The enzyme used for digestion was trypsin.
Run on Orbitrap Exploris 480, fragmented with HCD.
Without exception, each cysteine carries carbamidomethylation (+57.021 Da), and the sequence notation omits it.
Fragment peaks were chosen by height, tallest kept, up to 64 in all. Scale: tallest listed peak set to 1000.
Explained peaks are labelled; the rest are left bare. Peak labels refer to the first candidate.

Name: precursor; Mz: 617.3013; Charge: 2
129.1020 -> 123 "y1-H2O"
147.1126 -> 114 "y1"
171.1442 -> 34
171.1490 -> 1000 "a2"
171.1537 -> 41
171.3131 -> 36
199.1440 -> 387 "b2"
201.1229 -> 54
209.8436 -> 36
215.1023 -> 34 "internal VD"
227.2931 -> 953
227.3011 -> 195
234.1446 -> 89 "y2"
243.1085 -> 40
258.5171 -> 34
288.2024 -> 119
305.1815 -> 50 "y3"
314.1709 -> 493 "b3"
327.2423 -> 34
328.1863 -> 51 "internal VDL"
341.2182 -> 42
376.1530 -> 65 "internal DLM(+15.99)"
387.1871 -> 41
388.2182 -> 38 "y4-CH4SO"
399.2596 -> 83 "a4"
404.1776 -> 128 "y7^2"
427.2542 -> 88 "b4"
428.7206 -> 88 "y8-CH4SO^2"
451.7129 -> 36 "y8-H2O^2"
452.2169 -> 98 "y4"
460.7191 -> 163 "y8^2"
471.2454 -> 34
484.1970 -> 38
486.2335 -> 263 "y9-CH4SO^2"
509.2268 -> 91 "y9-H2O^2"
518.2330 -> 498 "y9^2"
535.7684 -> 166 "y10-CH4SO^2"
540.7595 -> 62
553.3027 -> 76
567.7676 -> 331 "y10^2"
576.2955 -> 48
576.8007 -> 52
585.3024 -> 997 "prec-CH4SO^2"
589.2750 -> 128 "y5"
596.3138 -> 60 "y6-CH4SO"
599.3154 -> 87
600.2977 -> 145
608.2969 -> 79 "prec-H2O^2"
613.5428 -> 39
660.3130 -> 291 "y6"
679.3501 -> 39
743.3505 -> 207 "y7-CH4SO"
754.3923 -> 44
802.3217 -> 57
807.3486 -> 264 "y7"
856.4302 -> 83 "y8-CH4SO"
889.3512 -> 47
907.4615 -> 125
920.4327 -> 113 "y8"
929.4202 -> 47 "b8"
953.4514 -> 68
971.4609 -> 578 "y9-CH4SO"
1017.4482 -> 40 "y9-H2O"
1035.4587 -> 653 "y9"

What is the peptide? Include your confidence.
1. VVDLM(+15.99)AHM(+15.99)ASK	high, 99%

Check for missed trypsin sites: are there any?
None.

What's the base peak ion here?
It is a2 at m/z 171.1490: the first 2 residues (VV), charge 1+, minus CO.

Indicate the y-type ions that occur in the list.
y1, y2, y3, y4, y5, y6, y7, y8, y9 and y10.

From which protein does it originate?
Glyceraldehyde-3-phosphate dehydrogenase (GAPDH, P04406), residues 324 to 334.